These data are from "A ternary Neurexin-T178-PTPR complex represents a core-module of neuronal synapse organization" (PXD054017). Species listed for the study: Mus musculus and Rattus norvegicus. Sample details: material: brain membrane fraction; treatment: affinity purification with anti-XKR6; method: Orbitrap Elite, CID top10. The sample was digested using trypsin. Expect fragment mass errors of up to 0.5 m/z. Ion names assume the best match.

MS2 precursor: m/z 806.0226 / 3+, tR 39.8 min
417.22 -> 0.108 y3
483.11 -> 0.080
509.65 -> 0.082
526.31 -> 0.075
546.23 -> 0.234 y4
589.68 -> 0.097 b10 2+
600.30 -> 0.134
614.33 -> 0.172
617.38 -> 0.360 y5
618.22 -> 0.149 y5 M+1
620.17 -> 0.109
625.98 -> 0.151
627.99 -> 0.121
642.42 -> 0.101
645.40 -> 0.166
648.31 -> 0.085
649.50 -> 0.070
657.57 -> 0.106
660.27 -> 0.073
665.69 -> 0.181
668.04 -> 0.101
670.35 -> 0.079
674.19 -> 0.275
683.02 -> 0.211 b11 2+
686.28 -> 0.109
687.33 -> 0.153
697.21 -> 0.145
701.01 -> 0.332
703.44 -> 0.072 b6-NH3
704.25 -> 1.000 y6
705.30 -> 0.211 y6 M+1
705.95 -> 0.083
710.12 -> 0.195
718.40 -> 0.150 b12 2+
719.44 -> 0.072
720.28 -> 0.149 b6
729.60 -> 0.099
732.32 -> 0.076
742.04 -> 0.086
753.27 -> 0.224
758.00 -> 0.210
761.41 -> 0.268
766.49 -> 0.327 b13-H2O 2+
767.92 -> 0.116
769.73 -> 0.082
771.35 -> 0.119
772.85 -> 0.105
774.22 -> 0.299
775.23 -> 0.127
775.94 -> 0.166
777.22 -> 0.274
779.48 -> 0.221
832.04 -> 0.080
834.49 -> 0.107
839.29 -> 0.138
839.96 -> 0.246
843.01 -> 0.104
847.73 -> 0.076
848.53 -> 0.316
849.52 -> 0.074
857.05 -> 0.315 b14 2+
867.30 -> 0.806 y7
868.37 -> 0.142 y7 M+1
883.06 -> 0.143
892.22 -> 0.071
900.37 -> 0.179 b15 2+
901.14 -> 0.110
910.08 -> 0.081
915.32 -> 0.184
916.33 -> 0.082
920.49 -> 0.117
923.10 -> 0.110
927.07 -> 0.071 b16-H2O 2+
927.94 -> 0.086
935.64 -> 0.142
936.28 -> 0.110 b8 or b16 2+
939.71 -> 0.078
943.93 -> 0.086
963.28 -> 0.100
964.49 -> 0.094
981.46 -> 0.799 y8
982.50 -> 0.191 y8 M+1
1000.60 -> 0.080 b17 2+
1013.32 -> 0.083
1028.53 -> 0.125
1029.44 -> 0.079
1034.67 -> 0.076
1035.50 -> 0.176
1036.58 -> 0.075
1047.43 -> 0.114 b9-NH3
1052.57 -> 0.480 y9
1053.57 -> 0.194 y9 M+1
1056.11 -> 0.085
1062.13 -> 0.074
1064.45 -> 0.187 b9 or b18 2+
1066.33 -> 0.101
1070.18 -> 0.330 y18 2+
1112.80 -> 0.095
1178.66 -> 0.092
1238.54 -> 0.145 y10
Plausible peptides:
1. NYN(+0.98)KQASEQNWANYSAEQNR: 40%
2. NYNKQ(+0.98)ASEQNWANYSAEQNR: 30%
3. N(+0.98)YNKQASEQNWANYSAEQNR: 10%
4. NYNKQASEQ(+0.98)NWANYSAEQNR: 10%
Too few site-determining ions to place the modification firmly.
Neutral mass: 2415.046 Da